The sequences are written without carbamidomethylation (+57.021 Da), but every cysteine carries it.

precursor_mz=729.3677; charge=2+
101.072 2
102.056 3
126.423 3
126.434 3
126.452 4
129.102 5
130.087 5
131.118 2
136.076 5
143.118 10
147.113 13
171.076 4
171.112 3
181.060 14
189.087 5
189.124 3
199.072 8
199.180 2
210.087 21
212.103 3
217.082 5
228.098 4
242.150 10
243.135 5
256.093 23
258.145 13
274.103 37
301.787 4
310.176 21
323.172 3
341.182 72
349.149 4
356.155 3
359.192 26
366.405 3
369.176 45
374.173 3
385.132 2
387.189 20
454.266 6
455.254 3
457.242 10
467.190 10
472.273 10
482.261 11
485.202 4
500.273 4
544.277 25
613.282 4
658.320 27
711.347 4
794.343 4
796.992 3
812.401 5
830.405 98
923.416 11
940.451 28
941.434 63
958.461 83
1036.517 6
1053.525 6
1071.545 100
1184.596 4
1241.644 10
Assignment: ESGLLQTANSFYK
Match confidence: 0.99
Close rivals: n/a
Modifications: none | Calculated mass: 1456.7198 Da | Matched intensity: 78% | Backbone bonds with an ion: 10 of 12 | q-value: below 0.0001 | Protein: Protein transport protein SEC24 (SMACR_03493, A0A8S8ZGI0) | Taxon: Sordaria macrospora
Peaks accounted for: 101.072: immonium Q, 102.056: a1, 129.102: y1-H2O, 130.087: y1-NH3, 136.076: immonium Y, 143.118: int GL-CO, 147.113: y1, 171.112: int GL, 189.087: a2, 199.072: b2-H2O, 217.082: b2, 242.150: int LQ, 256.093: b3-H2O, 258.145: int SGL, 274.103: b3, 310.176: y2, 349.149: int NSF, 359.192: a4, 369.176: b4-H2O, 387.189: b4, 457.242: y3, 472.273: a5, 482.261: b5-H2O, 500.273: b5, 544.277: y4, 658.320: y5, 711.347: y6-H2O, 812.401: y7-H2O, 830.405: y7, 940.451: y8-H2O, 941.434: y8-NH3, 958.461: y8, 1053.525: y9-H2O, 1071.545: y9, 1241.644: y11

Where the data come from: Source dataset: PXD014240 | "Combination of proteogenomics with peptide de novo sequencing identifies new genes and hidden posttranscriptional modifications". Species sampled: Sordaria macrospora. Sample conditions: strain: R19027 (wild type); genotype: wild type; genome: PRJNA391581; material: mycelium; time: 7 days; medium: BMM liquid medium; method: trypsin digestion, pH 8. Proteins were proteolysed with trypsin.